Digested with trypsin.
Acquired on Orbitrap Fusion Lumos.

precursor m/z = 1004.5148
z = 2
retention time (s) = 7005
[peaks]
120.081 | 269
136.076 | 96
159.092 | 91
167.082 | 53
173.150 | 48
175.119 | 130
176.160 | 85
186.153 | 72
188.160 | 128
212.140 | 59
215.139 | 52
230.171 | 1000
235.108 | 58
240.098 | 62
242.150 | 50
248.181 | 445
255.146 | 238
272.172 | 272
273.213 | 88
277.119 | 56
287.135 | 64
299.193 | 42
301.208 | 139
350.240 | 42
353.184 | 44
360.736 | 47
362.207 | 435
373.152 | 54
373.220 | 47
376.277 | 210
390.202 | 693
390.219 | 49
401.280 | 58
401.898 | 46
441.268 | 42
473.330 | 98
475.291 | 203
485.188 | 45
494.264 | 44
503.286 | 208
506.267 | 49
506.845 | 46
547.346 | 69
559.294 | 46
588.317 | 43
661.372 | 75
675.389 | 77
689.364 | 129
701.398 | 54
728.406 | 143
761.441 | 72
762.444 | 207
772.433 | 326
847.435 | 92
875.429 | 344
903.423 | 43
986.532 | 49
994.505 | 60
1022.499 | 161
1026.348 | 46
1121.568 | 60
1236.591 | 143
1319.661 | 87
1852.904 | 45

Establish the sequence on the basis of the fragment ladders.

Precursor: m/z 1004.5148; charge: 2+; neutral mass: 2007.015 Da.

Beginning at water plus a proton (19.018), read the y ions from the C-terminus:
y1 175.119: +156.101 = R
y2 272.172: +97.053 = P
y3 373.220: +101.048 = T
y? 701.398: +328.178 = residues not identified by this step
y? 772.433: +71.035 = A
y? 986.532: +214.099 = maybe D + V; order not shown
y? 1319.661: +333.129 = maybe F + W, or M(+15.99) + W; order not shown
Subtracting the last y ion from MH+: 688.36 = residues not identified by this step

In the b series, reading runs from the N-terminus and begins at a proton (1.007):
b1 390.202: +389.195 = C(+57.02) with the terminal +229.16
b2 503.286: +113.084 = L/I
b3 689.364: +186.078 = W
b? 875.429: +186.065 = maybe W, or A + D, or E + G; order not shown
b? 1022.499: +147.070 = F
b? 1121.568: +99.069 = V
b? 1236.591: +115.023 = D

That gives [TMT6plex]-C[Carbamidomethyl]LW(186.065 Da)FVDA(328.178 Da)TPR; these steps do not settle the rest. L stands for leucine or isoleucine, which have the same mass.

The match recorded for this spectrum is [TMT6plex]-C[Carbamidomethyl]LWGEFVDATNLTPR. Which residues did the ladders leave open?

Gap 186.065 -> GE (186.064)
Gap 328.178 -> TNL (328.175)
Whole peptide: calculated 2007.009 Da, measured 2007.015.

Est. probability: 99%
Peak assignments: 175.119 y1, 272.172 y2, 373.220 y3, 701.398 y6, 772.433 y7, 986.532 y9, 1319.661 y12, 390.202 b1, 503.286 b2, 689.364 b3, 875.429 b5, 1022.499 b6, 1121.568 b7, 1236.591 b8, 255.146 y2-NH3, 362.207 a1, 475.291 a2, 661.372 a3, 847.435 a5, 994.505 a6, 215.139 int LT, 277.119 int EF, 287.135 int ATN, 373.152 int WGE, 120.081 imm. F, 159.092 imm. W, 230.171 cleaved tag